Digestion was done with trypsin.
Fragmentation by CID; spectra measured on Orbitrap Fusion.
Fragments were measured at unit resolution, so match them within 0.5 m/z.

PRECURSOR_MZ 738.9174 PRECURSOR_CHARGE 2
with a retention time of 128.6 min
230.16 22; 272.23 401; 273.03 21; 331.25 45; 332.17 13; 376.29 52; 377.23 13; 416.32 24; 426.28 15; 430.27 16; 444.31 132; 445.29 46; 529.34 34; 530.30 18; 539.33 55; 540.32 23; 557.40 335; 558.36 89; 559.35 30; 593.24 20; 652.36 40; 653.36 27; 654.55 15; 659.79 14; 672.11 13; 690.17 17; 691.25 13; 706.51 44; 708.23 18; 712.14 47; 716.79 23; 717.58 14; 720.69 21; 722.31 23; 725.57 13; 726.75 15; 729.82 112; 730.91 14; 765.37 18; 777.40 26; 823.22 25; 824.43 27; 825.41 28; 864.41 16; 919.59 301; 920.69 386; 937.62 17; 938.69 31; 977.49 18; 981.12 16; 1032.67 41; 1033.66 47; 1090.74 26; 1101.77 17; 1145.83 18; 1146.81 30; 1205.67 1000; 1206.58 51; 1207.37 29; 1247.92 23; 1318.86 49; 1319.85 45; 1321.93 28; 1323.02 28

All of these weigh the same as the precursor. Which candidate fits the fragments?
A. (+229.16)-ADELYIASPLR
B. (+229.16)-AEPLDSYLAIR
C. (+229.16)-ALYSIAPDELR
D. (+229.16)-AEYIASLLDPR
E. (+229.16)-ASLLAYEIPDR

D, sequence (+229.16)-AEYIASLLDPR. Matched b and y fragment ions: 2 for A, 2 for B, 1 for C, 9 for D and 2 for E.

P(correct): 0.99
Identified fragments: {"y2": 272.23, "b3": 593.24, "b4": 706.51, "b5": 777.40, "b8": 1090.74, "b9": 1205.67, "prec-H2O++": 729.82, "b9 isotope": 1206.58}